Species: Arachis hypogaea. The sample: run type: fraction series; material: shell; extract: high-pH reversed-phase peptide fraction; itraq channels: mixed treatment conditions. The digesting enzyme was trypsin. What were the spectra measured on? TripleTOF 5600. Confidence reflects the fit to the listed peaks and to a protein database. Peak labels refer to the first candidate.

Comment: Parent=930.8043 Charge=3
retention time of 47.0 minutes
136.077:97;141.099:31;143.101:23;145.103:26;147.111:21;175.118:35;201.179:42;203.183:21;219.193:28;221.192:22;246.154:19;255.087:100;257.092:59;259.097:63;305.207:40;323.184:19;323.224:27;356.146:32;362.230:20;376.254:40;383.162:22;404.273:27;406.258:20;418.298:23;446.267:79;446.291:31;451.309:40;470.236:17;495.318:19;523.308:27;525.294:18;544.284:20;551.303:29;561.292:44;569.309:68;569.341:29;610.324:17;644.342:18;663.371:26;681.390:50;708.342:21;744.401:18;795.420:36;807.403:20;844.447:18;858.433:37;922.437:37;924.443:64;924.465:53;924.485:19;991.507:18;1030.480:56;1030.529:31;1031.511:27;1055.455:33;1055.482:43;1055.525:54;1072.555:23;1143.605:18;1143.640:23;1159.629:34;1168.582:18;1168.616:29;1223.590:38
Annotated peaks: Imm-Y = 136.077, y1 = 175.118, y2 = 246.154, PEE internal = 356.146, b1 = 406.258, y4 = 446.267, b2-H2O = 551.303, y5 = 561.292, y6 = 708.342, b4 = 795.420, y7 = 807.403, y8-CH4SO = 858.433, y8 = 922.437, b5 = 924.465, b6 = 1055.482, y10-CH4SO = 1072.555, b7 = 1168.582, y11 = 1223.590
Matches:
1. [iTRAQ8plex]-TYPEEMIQTGISTIDVM[Oxidation]N[Deamidated]SIAR | 0.98
PTMs: an iTRAQ 8-plex tag on the N-terminus, oxidation on M17 and deamidation on N18 | Precursor mass error: +5.0 ppm | Matched intensity: 32% | Bonds covered: 13 of 21 | Precursor neutral mass: 2789.391 Da | Order taken from the database: Y2-E4, Q8-I11, S12-I14, S19-I20